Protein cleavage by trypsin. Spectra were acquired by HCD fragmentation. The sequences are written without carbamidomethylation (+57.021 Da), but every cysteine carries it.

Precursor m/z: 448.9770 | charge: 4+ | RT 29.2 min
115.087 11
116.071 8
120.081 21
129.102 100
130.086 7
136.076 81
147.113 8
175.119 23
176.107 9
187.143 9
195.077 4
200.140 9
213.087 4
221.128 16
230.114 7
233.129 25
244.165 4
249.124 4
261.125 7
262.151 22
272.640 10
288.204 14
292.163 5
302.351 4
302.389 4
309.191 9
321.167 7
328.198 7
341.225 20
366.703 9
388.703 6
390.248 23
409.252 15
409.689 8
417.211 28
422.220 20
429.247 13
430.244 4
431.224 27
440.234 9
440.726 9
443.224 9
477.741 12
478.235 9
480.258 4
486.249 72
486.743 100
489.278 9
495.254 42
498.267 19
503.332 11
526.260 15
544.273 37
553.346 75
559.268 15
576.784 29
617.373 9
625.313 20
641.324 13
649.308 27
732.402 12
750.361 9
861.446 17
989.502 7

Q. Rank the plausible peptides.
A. AKQTDPYQEDNLKSR (0.99)

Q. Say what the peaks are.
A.
Imm-Y: 136.076
y1: 175.119
b2: 200.140
int. DP: 213.087
int. QT: 230.114
int. PY-CO: 233.129
int. PY: 261.125
y2: 262.151
b5 2+: 272.640
y5 2+: 309.191
b6 2+: 321.167
b3: 328.198
y6 2+: 366.703
y3: 390.248
y10 3+: 417.211
y7-H2O 2+: 422.220
b4: 429.247
y7 2+: 431.224
y8-H2O 2+: 486.249
y8-NH3 2+: 486.743
y8 2+: 495.254
y4: 503.332
b5-H2O: 526.260
b5: 544.273
y9 2+: 576.784
y5: 617.373
y10 2+: 625.313
b6: 641.324
y6: 732.402
y7: 861.446
y8: 989.502